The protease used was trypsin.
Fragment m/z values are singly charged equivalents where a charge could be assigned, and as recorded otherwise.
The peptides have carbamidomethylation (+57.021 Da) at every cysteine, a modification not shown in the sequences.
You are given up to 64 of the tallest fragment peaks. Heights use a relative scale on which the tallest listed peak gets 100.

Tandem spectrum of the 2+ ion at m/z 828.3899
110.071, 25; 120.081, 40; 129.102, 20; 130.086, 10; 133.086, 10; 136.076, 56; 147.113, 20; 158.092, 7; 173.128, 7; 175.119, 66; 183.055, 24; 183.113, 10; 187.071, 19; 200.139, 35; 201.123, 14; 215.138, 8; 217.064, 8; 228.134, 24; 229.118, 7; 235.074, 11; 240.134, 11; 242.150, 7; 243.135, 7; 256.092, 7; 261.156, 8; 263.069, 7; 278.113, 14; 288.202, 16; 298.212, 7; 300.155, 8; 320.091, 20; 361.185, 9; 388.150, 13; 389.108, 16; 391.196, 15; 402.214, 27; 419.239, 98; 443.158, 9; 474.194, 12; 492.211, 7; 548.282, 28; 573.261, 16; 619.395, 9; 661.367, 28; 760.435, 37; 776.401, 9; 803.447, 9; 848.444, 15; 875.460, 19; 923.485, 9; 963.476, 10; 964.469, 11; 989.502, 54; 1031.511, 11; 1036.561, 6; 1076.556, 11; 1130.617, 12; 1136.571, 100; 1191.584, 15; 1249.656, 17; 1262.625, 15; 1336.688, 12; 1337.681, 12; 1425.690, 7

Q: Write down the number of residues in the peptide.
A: Length: 14 residues.

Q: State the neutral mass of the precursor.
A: It is 1654.765 Da, since (m/z − 1.00728) × 2 gives that value.

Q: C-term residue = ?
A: Arginine, R.

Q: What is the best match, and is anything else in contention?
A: GDM(+15.99)SLFNDVLEPFR
ID confidence: 99%
Could also be: -

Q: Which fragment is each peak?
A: y1 +R = 175.119 | y3 +PF = 419.239 | y4 +E = 548.282 | y5 +L = 661.367 | y6 +V = 760.435 | y7 +D = 875.460 | y8 +N = 989.502 | y9 +F = 1136.571 | y10 +L = 1249.656 | y11 +S = 1336.688 | b3 +GDM(+15.99) = 320.091 | y1-NH3 = 158.092 | y3-NH3 = 402.214 | b3-CH4SO = 256.092 | b4-H2O = 389.108 | int. SL-CO = 173.128 | int. SL-H2O = 183.113 | int. SL = 201.123 | int. LE-CO = 215.138 | int. M(+15.99)S-H2O = 217.064 | int. M(+15.99)S = 235.074 | int. LE = 243.135 | int. DM(+15.99) = 263.069 | immonium F = 120.081 | y11 13C = 1337.681

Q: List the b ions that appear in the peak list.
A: b3.